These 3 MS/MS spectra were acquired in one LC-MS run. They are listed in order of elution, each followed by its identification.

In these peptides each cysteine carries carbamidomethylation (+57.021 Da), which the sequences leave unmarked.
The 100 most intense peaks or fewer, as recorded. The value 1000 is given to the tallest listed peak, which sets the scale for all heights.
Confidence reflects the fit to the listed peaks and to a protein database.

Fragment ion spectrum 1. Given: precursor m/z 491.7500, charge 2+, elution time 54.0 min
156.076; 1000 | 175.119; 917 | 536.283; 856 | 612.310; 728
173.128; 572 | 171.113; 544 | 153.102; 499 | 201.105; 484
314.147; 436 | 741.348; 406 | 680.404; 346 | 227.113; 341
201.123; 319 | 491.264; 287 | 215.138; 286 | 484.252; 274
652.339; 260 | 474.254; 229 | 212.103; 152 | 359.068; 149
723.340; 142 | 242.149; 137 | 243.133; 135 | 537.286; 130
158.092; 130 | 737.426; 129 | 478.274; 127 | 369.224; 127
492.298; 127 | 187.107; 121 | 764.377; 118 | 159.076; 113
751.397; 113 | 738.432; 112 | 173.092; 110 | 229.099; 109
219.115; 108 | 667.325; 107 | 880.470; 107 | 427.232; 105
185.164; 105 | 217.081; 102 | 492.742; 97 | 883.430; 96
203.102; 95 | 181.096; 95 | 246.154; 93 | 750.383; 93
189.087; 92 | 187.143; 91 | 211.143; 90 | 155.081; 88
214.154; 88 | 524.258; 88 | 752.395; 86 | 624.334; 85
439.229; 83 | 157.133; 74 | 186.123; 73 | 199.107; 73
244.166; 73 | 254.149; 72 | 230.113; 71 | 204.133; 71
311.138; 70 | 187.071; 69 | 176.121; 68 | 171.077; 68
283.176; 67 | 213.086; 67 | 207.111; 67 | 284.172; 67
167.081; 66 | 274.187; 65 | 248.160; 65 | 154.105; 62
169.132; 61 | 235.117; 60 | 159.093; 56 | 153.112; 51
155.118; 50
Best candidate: AGIEGAGLSAH
Match probability: 99%
Precursor error: -2.6 ppm
Bonds covered: 7 of 10
Precursor neutral mass: 981.485 Da
Assignments: 156.076 = y1, 214.154 = a3, 227.113 = y2, 242.149 = b3, 314.147 = y3, 427.232 = y4, 484.252 = y5, 612.310 = y7, 723.340 = y8-H2O, 741.348 = y8

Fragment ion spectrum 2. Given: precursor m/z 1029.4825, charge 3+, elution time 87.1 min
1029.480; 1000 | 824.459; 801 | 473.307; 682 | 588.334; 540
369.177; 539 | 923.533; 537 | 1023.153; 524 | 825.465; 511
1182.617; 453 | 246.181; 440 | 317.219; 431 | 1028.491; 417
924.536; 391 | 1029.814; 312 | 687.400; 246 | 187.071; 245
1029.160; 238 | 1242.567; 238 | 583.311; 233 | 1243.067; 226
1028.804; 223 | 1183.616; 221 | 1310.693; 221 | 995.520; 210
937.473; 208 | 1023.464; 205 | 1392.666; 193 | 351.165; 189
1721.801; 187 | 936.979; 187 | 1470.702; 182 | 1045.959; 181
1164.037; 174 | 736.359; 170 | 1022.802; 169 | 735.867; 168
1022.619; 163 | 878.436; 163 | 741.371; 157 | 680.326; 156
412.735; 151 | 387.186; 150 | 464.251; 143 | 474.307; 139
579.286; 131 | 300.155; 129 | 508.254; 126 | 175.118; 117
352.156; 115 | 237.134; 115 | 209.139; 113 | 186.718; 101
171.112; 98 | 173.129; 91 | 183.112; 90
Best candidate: EGLSLTGTHVGCDTGQCGACVVHVDGVAVK at M+3
Match probability: 85%
Other contenders: EGLSLTGTHVGCDTGQ[+0.9840]CGACVVHVDGVAVK at M+2 (confidence 15%)
The extra dalton could be deamidation or an isotope peak.
Bonds covered: 14 of 29
Precursor neutral mass: 3085.426 Da (M+3 peak)
Assignments (best match): 171.112 = int(GL), 187.071 = b2, 209.139 = int(HV-CO), 237.134 = int(HV), 246.181 = y2, 300.155 = b3, 317.219 = y3, 369.177 = b4-H2O, 387.186 = b4, 412.735 = y8(2+), 473.307 = y5, 474.307 = y5 M+1, 583.311 = b6-H2O, 588.334 = y6, 687.400 = y7, 735.867 = y14(2+), 741.371 = b8-H2O, 824.459 = y8, 825.465 = y8 M+1, 878.436 = b9-H2O, 923.533 = y9, 924.536 = y9 M+1, 995.520 = b10, 1022.802 = prec-NH3(3+), 1182.617 = y11, 1183.616 = y11 M+1, 1310.693 = y13, 1392.666 = y27(2+), 1470.702 = y14

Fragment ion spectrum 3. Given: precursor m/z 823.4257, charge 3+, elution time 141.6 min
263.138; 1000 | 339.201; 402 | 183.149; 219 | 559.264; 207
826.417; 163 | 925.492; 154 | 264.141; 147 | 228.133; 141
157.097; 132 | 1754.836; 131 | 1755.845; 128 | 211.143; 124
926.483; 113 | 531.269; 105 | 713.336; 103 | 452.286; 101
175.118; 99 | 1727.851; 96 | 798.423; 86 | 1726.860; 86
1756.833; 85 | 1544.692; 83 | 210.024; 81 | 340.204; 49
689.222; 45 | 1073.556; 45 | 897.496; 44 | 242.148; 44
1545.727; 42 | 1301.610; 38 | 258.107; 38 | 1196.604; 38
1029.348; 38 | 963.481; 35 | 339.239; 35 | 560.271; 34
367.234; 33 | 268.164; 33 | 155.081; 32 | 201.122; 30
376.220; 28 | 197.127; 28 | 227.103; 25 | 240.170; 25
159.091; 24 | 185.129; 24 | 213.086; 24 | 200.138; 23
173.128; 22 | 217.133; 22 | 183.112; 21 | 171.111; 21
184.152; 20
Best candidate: RDGMVPGIVFGGDNEPLPIQIPF
Match probability: 90%
Precursor error: -0.7 ppm
Bonds covered: 9 of 22
Precursor neutral mass: 2467.255 Da
Assignments: 155.081 = int(PG), 171.111 = int(GI), 183.149 = int(PL-CO), 184.152 = int(PL-CO) M+1, 197.127 = int(VP), 211.143 = int(PL), 227.103 = int(EP), 242.148 = int(IQ), 263.138 = y2, 264.141 = y2 M+1, 268.164 = int(PGI), 339.201 = int(PIQ), 340.204 = int(PIQ) M+1, 367.234 = int(VPGI), 376.220 = y3, 452.286 = int(LPIQ), 531.269 = a5, 559.264 = b5, 560.271 = b5 M+1, 713.336 = b7, 798.423 = a8, 826.417 = b8, 897.496 = a9, 925.492 = b9, 1301.610 = b13, 1544.692 = b15, 1754.836 = b17, 1755.845 = b17 M+1

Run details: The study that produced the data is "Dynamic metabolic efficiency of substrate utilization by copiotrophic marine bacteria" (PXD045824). Species listed for the study: Alteromonas macleodii and Ruegeria pomeroyi DSS-3. Sample details: strain: DSS-3; material: cells; medium: acetate. The proteins underwent trypsin digestion. Instrument | Orbitrap Fusion.